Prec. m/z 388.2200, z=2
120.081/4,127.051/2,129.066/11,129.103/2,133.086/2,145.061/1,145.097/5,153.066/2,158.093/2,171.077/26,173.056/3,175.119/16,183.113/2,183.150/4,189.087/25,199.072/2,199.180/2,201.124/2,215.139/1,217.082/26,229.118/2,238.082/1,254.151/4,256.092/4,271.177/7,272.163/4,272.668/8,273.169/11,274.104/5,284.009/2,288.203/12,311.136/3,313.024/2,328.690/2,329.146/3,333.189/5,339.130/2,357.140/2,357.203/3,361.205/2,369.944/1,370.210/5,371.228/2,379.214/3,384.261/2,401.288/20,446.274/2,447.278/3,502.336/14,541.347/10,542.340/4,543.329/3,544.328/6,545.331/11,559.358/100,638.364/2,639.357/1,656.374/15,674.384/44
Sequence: TN[Deamidated]GTLLR (prob. 99%)
Chemical formula: C32H58N10O12 | Precursor error: +2.4 ppm | Bond coverage: 6 of 6 | Protein: Protein Largen (PRR16, Q569H4) | Protein positions: 149-155 | Taxon: Homo sapiens | Order not shown by the fragments: none
Ion assignments: 145.061 = internal N[Deamidated]G-CO, 158.093 = y1-NH3, 173.056 = internal N[Deamidated]G, 175.119 = y1, 189.087 = a2, 199.072 = b2-H2O, 215.139 = internal TL, 217.082 = b2, 254.151 = internal GTL-H2O, 256.092 = b3-H2O, 271.177 = y2-NH3, 272.163 = internal GTL, 274.104 = b3, 288.203 = y2, 328.690 = y6-H2O++, 357.140 = b4-H2O, 379.214 = p-H2O++, 384.261 = y3-NH3, 401.288 = y3, 502.336 = y4, 541.347 = y5-H2O, 559.358 = y5, 656.374 = y6-H2O, 674.384 = y6

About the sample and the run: Organism of origin: Homo sapiens. Proteolysis: trypsin. The fragments were produced by HCD.